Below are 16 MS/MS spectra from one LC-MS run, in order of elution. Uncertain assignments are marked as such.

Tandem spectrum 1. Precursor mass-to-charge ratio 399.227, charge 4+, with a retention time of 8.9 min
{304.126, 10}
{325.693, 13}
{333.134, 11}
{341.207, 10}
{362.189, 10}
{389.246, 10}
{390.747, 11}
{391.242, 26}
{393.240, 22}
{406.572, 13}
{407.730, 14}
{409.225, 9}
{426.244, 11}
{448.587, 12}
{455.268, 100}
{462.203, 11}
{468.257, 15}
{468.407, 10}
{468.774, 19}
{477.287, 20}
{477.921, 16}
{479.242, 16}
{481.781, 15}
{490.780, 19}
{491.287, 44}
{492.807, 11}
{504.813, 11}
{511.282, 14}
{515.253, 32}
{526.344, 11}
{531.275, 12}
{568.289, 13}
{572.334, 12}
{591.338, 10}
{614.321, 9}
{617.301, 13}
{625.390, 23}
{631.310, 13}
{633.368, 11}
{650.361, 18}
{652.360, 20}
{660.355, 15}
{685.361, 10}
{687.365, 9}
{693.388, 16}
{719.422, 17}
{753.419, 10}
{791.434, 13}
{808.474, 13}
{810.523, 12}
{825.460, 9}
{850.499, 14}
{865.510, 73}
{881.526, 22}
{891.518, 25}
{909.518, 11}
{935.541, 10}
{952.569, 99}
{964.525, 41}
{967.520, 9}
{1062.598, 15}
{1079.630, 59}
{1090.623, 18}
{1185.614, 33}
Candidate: RPRPTTVTAVHSGSK (fairly high, 90%)
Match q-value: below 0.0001; Organism: Homo sapiens
Explained peaks:
mz,ion
455.27,b8++
1079.63,b10
515.25,y5
891.52,b8-H2O
881.53,a8
652.36,b12++
490.78,b9++
481.78,b9-H2O++
1062.60,b10-NH3
808.47,b7
909.52,b8
685.36,y7
591.34,b5-NH3
614.32,y6

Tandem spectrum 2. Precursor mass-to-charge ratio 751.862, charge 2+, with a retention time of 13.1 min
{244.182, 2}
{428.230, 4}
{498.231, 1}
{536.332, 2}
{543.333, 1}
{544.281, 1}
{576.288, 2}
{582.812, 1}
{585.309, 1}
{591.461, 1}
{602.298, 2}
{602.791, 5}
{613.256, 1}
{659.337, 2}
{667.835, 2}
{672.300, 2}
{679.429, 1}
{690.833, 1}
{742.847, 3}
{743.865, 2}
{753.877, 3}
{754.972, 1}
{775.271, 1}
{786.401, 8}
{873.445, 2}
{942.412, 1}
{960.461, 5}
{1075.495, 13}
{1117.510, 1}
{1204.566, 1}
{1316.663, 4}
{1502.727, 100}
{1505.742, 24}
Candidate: GEIKDSSPSSSPSPK (fairly high, 90%)
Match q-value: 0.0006; Organism: Homo sapiens
Explained peaks:
mz,ion
1075.50,b11
786.40,y8
960.46,y10
1316.66,y13
873.45,y9
602.30,y12++

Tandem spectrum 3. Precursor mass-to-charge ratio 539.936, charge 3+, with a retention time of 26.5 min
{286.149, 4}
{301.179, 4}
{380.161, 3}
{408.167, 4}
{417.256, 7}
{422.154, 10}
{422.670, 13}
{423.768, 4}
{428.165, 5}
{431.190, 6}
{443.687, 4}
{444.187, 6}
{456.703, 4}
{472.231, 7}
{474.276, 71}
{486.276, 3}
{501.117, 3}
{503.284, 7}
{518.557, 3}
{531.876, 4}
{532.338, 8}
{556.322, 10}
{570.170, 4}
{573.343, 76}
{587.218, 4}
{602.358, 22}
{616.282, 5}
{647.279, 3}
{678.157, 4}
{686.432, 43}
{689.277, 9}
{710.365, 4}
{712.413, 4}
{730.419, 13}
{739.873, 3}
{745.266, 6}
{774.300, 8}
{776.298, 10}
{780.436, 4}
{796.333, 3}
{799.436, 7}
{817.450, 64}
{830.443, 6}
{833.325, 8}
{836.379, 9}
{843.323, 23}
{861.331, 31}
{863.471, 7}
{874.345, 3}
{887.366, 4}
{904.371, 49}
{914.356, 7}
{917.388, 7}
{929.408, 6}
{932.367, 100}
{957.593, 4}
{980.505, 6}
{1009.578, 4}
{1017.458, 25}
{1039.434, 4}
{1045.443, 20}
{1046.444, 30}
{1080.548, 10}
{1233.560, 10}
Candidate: QSMMPDELLTSLPR (low, 60%)
Explained peaks:
mz,ion
932.37,b8
573.34,y5
686.43,y6
1233.56,b11

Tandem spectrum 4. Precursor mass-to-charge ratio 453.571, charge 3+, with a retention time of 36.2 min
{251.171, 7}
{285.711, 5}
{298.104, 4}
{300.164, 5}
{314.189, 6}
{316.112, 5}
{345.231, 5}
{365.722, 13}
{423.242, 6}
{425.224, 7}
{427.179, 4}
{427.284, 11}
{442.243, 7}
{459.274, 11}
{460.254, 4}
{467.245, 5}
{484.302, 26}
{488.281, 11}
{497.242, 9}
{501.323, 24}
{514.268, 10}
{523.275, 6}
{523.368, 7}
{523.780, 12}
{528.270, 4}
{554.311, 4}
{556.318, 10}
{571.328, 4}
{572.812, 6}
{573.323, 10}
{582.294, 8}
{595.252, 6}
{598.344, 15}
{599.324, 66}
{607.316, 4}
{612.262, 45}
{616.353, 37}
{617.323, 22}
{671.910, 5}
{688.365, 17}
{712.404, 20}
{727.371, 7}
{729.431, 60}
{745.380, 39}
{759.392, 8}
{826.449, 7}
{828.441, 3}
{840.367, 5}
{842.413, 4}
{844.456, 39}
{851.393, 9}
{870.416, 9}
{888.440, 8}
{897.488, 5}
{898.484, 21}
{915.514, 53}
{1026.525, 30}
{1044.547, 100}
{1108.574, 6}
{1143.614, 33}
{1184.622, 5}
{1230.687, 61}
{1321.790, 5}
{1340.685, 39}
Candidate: LAEERQKEAER (low, 45%)
Explained peaks:
mz,ion
599.32,b5
898.48,y7-H2O
514.27,y8-H2O++
582.29,b5-NH3
727.37,b6
523.28,y8++
300.16,b5++
528.27,b9++

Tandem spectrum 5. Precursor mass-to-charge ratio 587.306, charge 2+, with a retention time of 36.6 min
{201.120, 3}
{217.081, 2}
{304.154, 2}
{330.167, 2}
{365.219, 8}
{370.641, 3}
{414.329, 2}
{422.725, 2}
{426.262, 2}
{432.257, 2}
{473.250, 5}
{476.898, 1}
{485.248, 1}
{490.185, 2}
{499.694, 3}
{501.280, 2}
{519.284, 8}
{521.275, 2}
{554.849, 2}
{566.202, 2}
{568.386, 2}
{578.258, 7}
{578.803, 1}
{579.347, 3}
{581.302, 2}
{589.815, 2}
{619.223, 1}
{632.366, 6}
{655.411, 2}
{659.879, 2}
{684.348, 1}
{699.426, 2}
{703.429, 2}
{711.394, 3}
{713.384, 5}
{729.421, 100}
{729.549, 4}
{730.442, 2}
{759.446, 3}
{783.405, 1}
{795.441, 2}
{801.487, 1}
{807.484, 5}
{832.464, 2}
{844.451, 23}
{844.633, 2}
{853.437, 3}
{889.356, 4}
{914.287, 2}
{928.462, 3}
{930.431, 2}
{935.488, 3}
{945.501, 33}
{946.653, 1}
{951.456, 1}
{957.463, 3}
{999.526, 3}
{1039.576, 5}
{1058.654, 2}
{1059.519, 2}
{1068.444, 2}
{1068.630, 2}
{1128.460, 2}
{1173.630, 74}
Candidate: DLTDPISKER (high, 99%)
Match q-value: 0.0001; Organism: Homo sapiens
Explained peaks:
mz,ion
729.42,y6
945.50,y8
844.45,y7
365.22,y6++
519.28,y4
632.37,y5
473.25,y8++
853.44,b8-NH3
928.46,y8-NH3
201.12,a2
432.26,y3
521.28,y9-NH3++
330.17,b3
422.73,y7++
217.08,int(TD)
501.28,y4-H2O
578.80,p-NH3++

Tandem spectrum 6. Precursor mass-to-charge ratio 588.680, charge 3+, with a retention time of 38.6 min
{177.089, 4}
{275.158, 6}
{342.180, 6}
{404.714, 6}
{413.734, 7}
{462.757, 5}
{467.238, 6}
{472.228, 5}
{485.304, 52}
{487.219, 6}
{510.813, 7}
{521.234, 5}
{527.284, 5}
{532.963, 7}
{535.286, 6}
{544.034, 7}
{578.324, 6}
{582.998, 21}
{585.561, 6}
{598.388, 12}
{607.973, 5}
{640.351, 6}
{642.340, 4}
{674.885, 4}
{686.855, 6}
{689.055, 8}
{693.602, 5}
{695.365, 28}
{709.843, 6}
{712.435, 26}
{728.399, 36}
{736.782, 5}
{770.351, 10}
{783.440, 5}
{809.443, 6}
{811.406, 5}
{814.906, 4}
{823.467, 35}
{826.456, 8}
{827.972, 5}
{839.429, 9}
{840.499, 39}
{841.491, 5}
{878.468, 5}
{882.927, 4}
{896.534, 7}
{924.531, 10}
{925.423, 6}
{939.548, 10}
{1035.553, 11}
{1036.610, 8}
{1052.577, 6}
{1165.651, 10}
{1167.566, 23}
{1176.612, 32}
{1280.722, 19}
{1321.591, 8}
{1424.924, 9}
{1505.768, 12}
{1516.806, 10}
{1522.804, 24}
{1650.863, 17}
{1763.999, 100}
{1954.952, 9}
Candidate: LKDKNEPVQNLPIQK (fairly high, 90%)
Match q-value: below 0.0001; Organism: Homo sapiens
Explained peaks:
mz,ion
1764.00,p
485.30,b4
840.50,y7
728.40,b6
823.47,y7-NH3
712.44,y6
1522.80,y13
583.00,p-NH3+++
598.39,y5
1505.77,y13-NH3
1035.55,b9-NH3
939.55,y8
924.53,b8
1165.65,y10
1036.61,y9
1052.58,b9
809.44,b14++
640.35,b11++
404.71,b7-NH3++
462.76,b8++

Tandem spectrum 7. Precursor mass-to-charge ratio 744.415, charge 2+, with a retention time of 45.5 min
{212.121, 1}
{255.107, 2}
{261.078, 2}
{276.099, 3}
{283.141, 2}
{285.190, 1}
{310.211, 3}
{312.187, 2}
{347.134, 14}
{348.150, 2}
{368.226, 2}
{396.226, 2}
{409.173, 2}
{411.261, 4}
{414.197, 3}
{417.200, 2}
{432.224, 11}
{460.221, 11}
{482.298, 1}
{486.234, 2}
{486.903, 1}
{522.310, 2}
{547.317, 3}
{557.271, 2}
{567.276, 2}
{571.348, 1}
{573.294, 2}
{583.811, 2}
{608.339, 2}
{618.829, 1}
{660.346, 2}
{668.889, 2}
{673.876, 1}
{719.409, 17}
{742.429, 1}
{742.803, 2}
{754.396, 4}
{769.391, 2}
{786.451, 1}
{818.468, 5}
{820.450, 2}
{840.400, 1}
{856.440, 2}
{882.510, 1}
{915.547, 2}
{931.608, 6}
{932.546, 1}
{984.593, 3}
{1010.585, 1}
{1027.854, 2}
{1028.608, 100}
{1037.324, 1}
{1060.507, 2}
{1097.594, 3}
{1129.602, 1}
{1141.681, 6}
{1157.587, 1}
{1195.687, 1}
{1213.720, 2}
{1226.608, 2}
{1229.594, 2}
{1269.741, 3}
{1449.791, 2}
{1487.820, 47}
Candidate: M[Oxidation]AGAIPLVTAGSQKK (high, 99%)
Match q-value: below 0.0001; Organism: Homo sapiens
Explained peaks:
mz,ion
1028.61,y10
1487.82,p
719.41,y7
347.13,b4
432.22,a5
460.22,b5
1141.68,y11
818.47,y8
411.26,int(PLVT)
547.32,y5
1269.74,y13
310.21,int(PLV)
276.10,b3
557.27,b6
283.14,b4-CH4SO
1195.69,y12-NH3
571.35,y11++
1010.59,y10-H2O
482.30,int(PLVTA)

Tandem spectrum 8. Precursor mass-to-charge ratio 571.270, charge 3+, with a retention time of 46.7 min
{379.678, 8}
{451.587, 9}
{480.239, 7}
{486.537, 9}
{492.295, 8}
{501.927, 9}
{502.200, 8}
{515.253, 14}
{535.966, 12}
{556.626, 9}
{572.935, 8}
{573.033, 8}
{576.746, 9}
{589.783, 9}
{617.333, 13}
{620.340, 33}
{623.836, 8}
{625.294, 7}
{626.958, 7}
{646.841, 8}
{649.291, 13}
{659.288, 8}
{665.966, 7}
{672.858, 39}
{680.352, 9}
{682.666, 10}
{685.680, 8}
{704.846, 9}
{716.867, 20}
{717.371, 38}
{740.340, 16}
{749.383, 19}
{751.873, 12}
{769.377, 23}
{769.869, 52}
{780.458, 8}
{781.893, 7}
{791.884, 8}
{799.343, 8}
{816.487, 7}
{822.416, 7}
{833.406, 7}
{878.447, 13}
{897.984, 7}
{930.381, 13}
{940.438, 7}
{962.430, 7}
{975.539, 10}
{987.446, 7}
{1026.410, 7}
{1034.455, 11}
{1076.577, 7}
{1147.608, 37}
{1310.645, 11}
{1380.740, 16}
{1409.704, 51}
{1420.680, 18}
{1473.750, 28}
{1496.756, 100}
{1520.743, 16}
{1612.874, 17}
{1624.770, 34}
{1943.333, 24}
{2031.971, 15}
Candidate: SSENM[Oxidation]IREEQFLGR (high, 99%)
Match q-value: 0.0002; Organism: Homo sapiens
Explained peaks:
mz,ion
1147.61,y9
1624.77,y13
620.34,y5
769.38,y12++
749.38,y6
1520.74,y12-NH3
878.45,y7
704.85,y11++
492.30,y4

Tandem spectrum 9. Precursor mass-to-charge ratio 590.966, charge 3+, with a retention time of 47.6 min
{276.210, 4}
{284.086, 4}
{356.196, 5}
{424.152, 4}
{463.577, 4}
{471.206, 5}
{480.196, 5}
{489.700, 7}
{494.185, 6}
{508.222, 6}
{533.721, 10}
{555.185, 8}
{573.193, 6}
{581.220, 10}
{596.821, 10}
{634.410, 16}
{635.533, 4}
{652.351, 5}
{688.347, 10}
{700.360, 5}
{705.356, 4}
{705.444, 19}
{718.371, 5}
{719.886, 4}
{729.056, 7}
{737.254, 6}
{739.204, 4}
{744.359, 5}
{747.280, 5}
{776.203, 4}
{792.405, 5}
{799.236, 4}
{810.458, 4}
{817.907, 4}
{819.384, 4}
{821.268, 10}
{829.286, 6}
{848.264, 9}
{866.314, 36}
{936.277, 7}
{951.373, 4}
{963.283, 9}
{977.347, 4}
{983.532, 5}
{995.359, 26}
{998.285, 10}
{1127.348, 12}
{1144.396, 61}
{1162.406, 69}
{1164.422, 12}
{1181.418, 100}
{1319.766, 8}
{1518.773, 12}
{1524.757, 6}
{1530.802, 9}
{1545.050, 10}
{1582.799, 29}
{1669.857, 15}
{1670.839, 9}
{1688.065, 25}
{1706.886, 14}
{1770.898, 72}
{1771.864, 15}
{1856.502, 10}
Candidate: TSFDKPDQM[Oxidation]AALFKR (fairly high, 90%)
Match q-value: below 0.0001; Organism: Homo sapiens
Explained peaks:
mz,ion
1770.90,p
1582.80,y13
705.44,y6
634.41,y5
1669.86,y14
596.82,y10++
533.72,b9++
718.37,y12++
652.35,y11-NH3++

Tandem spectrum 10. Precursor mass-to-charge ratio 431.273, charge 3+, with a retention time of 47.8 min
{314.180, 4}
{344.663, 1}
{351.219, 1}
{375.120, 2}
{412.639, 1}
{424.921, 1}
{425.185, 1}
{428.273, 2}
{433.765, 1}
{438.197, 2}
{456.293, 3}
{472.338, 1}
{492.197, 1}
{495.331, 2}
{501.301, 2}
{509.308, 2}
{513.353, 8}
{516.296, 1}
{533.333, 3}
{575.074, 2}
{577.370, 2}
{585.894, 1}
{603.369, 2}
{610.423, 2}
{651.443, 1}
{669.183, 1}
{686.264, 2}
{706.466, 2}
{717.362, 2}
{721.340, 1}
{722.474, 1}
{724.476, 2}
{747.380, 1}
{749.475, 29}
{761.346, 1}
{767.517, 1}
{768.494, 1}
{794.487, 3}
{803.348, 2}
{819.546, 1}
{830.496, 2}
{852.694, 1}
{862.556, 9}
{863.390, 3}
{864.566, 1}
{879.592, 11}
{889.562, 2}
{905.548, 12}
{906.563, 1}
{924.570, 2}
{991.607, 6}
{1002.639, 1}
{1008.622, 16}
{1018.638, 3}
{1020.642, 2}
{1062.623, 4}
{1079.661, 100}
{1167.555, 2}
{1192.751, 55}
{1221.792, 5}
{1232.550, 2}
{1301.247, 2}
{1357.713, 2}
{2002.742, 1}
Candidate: VLAEIPRPLKR (fairly high, 90%)
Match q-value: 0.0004; Organism: Homo sapiens
Explained peaks:
mz,ion
1079.66,y9
1192.75,y10
749.48,y6-NH3
1008.62,y8
879.59,y7
862.56,y7-NH3
513.35,y4
991.61,y8-NH3
1062.62,y9-NH3

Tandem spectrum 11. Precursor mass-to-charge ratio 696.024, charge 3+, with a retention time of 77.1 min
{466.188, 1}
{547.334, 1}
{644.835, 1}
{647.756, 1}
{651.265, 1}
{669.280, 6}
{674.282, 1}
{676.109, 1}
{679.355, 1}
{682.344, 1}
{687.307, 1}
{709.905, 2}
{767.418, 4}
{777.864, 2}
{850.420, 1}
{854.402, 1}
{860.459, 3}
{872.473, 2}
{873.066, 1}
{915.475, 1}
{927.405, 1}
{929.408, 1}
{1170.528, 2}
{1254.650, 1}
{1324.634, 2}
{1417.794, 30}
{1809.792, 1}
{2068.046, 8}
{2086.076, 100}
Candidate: [Gln->pyro-Glu]-QKENADPRPPVQFPNLPR (low, 60%)
Explained peaks:
mz,ion
2086.08,p
1417.79,y12
669.28,b6
466.19,b4-NH3
547.33,int(PRPPV)
651.27,b6-H2O
915.48,y16-NH3++

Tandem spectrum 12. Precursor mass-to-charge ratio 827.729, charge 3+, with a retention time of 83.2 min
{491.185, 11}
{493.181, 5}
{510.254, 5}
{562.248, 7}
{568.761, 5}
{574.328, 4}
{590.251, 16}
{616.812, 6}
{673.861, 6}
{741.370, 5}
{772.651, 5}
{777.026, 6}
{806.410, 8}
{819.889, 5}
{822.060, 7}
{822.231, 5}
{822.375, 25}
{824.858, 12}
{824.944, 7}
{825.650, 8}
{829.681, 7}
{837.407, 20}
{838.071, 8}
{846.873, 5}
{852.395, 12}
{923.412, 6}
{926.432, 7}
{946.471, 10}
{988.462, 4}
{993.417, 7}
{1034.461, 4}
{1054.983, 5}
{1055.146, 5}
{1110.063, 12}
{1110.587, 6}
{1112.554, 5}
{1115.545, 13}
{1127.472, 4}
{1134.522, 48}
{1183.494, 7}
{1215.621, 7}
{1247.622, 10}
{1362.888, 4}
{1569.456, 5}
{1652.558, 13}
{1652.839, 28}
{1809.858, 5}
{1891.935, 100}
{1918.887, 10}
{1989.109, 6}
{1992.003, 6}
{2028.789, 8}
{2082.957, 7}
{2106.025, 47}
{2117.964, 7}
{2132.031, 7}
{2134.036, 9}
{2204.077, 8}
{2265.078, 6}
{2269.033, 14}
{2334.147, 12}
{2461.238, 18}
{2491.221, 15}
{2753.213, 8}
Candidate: M[Oxidation]DIDVPDVEVQGPDWHLKM[Oxidation]PK (fairly high, 90%)
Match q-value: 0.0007; Organism: Homo sapiens
Explained peaks:
mz,ion
1891.94,y16
2106.03,y18
590.25,b5
1110.06,y19++
2334.15,y20
491.19,b4
946.47,y16++
822.06,p-NH3+++

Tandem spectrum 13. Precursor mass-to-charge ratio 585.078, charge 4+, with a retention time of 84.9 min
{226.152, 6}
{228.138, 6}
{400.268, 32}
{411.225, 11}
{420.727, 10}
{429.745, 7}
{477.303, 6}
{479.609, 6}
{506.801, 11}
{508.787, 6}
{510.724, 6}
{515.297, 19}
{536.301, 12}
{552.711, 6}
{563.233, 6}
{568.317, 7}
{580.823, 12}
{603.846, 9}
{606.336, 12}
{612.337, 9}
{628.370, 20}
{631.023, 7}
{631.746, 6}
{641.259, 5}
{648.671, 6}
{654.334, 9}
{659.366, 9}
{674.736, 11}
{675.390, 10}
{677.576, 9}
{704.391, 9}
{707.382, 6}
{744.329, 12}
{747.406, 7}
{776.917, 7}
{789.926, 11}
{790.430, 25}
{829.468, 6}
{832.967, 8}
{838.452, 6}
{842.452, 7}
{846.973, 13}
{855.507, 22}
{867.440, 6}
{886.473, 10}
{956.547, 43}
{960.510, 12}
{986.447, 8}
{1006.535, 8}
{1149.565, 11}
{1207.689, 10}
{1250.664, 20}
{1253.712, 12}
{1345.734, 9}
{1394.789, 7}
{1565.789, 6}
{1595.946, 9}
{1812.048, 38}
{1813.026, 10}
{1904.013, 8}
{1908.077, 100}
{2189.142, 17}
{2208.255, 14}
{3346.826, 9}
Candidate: ESVLPHLQVQHLTGGLIDPKR (fairly high, 90%)
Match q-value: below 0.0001; Organism: Homo sapiens
Explained peaks:
mz,ion
956.55,y9
1812.05,y16
400.27,y3
790.43,b15-NH3++
855.51,y8
1250.66,b11-H2O
628.37,y5
515.30,y4
2208.26,y20
846.97,b16-NH3++
580.82,p-NH3++++
960.51,b18-H2O++
674.74,y18+++
789.93,b15-H2O++
411.23,b4-H2O
886.47,b8-H2O
659.37,y12-NH3++
603.85,y11++
829.47,y15-NH3++

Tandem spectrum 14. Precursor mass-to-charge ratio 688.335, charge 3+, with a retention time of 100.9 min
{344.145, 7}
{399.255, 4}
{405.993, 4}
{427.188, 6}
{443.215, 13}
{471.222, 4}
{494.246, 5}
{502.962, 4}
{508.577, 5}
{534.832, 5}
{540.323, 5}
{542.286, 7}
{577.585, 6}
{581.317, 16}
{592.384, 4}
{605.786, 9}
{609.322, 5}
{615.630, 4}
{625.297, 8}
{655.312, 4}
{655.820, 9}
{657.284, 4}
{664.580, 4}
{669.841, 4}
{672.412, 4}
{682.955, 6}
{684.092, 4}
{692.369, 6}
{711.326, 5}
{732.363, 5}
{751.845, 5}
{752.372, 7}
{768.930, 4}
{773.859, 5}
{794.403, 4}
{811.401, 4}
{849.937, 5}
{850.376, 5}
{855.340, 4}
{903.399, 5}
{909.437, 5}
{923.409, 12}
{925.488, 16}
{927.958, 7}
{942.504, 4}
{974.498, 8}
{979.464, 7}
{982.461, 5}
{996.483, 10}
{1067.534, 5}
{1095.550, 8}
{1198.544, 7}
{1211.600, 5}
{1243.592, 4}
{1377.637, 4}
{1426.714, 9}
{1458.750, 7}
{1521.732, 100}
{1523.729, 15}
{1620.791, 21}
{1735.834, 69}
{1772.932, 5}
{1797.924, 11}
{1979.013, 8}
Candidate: DVLDVYIEHRLMM[Oxidation]EQR (low, 55%); alternatively DVLDVYIEHRLM[Oxidation]MEQR (very low, 35%)
Positional isomers that this scan does not fully resolve.
Organism: Homo sapiens
Explained peaks (top candidate):
mz,ion
1521.73,y11
1735.83,y13
1620.79,y12
443.22,b4
974.50,y15++
542.29,b5
752.37,y11-H2O++

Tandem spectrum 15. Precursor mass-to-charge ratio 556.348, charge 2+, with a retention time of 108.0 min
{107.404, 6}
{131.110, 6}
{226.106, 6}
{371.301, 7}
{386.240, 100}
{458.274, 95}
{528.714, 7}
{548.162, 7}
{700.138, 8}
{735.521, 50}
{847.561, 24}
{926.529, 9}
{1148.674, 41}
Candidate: KEKQLLPQK (low, 55%)
Explained peaks:
mz,ion
386.24,b3

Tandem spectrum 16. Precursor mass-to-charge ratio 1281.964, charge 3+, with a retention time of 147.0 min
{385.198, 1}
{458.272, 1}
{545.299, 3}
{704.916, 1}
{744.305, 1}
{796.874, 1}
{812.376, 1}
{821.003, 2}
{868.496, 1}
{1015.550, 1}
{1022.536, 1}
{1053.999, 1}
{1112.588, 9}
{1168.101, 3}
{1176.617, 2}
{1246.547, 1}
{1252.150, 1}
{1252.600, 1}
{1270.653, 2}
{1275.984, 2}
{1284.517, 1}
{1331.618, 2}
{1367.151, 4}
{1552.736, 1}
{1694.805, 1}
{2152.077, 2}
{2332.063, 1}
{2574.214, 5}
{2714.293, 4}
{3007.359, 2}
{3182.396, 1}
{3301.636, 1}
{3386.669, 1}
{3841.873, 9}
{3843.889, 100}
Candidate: FHSGWEPPVDVLQEAPWEVEGLASAPIEEVSPVSR (low, 60%)
Explained peaks:
mz,ion
1112.59,y10
2574.21,b23
2714.29,b25-H2O
545.30,y5
1270.65,y12
2152.08,y20
458.27,y4
744.31,b6
1015.55,y9

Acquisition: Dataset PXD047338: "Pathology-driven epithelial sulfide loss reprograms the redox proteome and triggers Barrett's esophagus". In terms of species, the sample is from Homo sapiens. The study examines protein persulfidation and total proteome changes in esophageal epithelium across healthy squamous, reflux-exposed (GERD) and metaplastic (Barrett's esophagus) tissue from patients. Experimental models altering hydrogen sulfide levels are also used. Experimental condition: material: esophageal biopsy. Proteolysis was carried out with trypsin. Mass spectrometer used: timsTOF Pro 2.